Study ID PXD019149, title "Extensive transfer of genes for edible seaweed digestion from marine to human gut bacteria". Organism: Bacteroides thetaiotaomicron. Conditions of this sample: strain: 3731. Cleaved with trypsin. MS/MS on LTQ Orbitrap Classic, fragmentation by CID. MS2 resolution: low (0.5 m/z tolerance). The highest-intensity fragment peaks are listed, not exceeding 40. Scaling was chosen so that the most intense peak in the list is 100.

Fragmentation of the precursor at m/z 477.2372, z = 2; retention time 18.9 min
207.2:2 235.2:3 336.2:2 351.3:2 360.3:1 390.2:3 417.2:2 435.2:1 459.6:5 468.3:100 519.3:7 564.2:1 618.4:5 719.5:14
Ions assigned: y3 +TNR 390.2, y4 +E 519.3, y5 +V 618.4, y6 +T 719.5, b2 +AY 235.2, b3 +T 336.2, y6-H2O²⁺ 351.3, b4-H2O 417.2, a2 207.2, prec-H2O²⁺ 468.3
Matches:
  AYTVETNR - 0.99
Modifications: none; Chemical formula: C40H64N12O15; Theoretical neutral mass: 952.4614 Da; Error: -1.6 ppm; Intensity explained: 94%; Bonds covered: 4 of 7; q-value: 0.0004; Neutral mass: 952.460 Da; Residues whose order the peaks leave open: A1-Y2, T6-R8